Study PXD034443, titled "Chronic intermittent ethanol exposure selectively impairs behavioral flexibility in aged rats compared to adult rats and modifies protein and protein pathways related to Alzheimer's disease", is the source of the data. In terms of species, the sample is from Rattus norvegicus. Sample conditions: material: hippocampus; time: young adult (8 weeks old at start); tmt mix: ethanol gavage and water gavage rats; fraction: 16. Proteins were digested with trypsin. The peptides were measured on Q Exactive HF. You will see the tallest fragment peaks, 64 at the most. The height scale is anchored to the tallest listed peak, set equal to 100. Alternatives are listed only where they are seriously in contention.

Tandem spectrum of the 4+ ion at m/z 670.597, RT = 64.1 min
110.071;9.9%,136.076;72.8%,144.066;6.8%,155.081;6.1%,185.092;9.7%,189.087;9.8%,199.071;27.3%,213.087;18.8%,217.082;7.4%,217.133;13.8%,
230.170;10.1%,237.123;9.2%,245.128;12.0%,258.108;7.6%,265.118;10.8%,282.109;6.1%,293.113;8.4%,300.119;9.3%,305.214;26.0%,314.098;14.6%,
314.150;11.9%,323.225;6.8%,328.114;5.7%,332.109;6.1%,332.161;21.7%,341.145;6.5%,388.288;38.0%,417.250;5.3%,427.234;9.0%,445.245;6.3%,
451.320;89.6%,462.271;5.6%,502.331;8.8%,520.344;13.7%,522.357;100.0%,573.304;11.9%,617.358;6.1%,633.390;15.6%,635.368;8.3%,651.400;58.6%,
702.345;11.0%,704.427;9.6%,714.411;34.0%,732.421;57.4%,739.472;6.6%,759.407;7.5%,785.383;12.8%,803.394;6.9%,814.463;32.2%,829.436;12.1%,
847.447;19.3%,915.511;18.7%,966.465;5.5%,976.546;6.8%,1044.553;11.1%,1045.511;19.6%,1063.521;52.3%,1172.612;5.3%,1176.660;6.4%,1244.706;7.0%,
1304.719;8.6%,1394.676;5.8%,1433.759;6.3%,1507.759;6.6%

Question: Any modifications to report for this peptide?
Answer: The answer is yes: a TMTpro tag on K7 and a TMTpro tag on K18.

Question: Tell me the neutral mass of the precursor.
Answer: 2678.359 Da [(m/z − 1.00728) × 4].

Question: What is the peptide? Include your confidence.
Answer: DTDPDSK[TMTpro]PFSLQETYEAK[TMTpro], secure

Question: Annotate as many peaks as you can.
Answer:
451.320	y1
522.357	y2
651.400	y3
814.463	y4
915.511	y5
1044.553	y6
1172.612	y7
217.082	b2
332.109	b3
1063.521	b7
1394.676	b10
1507.759	b11
633.390	y3-H2O
199.071	b2-H2O
314.098	b3-H2O
1045.511	b7-H2O
189.087	a2
185.092	internal DP-CO
213.087	internal DP
217.133	internal PF-CO
237.123	internal TY-CO
245.128	internal PF
258.108	internal QE
265.118	internal TY
282.109	internal PDS-H2O
293.113	internal YE
300.119	internal PDS
314.150	internal PFS-H2O
328.114	internal DPD
332.161	internal PFS
445.245	internal PFSL
502.331	internal SK[TMTpro]-H2O
520.344	internal SK[TMTpro]
573.304	internal PFSLQ
617.358	internal DSK[TMTpro]-H2O
635.368	internal DSK[TMTpro]
702.345	internal PFSLQE
732.421	internal PDSK[TMTpro]
976.546	internal PDSK[TMTpro]PF
136.076	imm Y
305.214	cleaved tag

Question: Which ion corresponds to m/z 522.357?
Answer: The signal at m/z 522.357 corresponds to y2, namely the last 2 residues (AK), charge 1+.

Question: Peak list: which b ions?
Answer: b2, b3, b7, b10 and b11.

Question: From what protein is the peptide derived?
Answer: Septin-11 (Septin11, B3GNI6), residues 309 to 326; the same sequence is also encoded elsewhere (other genes: 1).

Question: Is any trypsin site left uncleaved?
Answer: Zero missed sites.